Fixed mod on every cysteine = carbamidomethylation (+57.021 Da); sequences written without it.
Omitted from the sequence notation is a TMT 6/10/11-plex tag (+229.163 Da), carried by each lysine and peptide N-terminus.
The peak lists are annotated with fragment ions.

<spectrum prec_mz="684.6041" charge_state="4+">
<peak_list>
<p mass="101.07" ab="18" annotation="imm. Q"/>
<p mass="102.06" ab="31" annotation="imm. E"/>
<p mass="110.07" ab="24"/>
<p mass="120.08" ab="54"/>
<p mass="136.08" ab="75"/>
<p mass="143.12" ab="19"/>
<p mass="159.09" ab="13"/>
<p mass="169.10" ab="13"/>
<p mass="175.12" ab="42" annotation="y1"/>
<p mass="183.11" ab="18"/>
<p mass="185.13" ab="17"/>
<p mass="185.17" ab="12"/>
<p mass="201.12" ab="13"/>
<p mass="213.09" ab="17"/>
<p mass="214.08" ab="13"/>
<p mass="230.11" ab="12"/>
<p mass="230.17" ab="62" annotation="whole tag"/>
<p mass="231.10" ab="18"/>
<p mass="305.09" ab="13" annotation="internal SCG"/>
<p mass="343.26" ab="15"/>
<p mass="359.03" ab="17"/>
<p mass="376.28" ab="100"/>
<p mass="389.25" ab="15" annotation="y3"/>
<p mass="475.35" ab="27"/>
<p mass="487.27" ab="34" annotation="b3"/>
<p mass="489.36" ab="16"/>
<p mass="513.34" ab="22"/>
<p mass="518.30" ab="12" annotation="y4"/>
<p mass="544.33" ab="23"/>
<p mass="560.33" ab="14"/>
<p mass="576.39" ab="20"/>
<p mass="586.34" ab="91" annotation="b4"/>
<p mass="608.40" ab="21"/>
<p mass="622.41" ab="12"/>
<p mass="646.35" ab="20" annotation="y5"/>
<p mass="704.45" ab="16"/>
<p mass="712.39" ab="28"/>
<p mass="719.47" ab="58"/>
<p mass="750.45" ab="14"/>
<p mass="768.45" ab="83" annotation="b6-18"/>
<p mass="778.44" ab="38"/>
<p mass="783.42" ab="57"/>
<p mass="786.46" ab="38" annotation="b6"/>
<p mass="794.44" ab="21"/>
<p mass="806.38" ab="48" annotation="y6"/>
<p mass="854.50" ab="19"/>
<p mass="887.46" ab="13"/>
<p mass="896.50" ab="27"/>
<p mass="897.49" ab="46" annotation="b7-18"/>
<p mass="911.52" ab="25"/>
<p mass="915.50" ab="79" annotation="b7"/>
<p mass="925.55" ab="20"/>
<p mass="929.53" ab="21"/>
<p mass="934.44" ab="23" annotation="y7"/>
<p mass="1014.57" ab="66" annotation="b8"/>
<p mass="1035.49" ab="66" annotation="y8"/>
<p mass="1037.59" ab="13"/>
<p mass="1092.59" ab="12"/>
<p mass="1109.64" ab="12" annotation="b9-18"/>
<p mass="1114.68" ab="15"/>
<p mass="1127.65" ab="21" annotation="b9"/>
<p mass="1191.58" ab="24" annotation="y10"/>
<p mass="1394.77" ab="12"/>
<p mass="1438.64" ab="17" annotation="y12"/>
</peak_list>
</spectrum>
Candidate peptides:
1) EAGVVTEVIAVSCGVTQCQETLR: 0.99
Chemical formula: C111[13C]4H196N31[15N]O40S2 | Monoisotopic mass: 2734.3833 Da | Precursor error: +1.5 ppm | Bond coverage: 15 of 22 | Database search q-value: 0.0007 | From protein: Electron transfer flavoprotein subunit beta (fixA, Q0KDG0) | Protein positions: 51-73 | Precursor neutral mass: 2734.387 Da | Order not shown by the fragments: E1-G3, V5-T6, A10-V11, S12-C13, G14-V15, T21-L22

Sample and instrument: The biological material was derived from Cupriavidus necator H16. The sample: strain: H16; material: cells. Digestion protease: trypsin. Instrument of acquisition: Q Exactive. Fragment peaks have been charge-reduced to 1+ wherever their charge could be determined.